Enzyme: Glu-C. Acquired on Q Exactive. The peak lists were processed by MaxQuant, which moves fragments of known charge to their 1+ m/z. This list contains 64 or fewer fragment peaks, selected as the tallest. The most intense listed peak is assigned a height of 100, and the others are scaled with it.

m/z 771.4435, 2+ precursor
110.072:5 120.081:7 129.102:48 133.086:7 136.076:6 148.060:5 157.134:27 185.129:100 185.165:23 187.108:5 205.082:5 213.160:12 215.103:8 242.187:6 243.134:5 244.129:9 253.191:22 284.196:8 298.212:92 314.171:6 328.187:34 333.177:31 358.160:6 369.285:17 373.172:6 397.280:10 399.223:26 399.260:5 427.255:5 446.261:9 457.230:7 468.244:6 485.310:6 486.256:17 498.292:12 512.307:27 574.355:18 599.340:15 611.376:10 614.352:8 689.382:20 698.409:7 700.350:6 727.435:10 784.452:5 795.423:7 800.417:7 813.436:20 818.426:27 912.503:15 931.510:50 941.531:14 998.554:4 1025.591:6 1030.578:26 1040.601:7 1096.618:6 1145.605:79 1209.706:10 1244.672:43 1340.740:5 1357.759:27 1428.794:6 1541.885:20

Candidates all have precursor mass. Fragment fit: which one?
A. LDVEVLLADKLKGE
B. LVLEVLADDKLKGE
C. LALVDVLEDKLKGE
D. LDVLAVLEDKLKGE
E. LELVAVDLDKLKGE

C, which is LALVDVLEDKLKGE.

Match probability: 95%
Explained peaks:
y(1)	148.060
a(2)	157.134
b(2)	185.129
int LV-CO	185.165
int VD-CO	187.108
y(2)	205.082
int LV	213.160
int VD	215.103
int KL	242.187
int LE	243.134
int DK	244.129
int ALV	284.196
b(3)	298.212
int VDV	314.171
int LVD	328.187
y(3)	333.177
int LED	358.160
a(4)	369.285
int EDK	373.172
b(4)	397.280
int ALVD	399.223
int LVDV	427.255
y(4)	446.261
int DVLE	457.230
int DKLK	485.310
int LEDK	486.256
b(5)	512.307
y(5)	574.355
b(6)	611.376
y(6)	689.382
y(7)-H2O	800.417
y(7)	818.426
y(8)	931.510
y(9)	1030.578
b(10)	1096.618
y(10)	1145.605
b(11)	1209.706
y(11)	1244.672
y(12)-NH3	1340.740
y(12)	1357.759
y(13)	1428.794
p	1541.885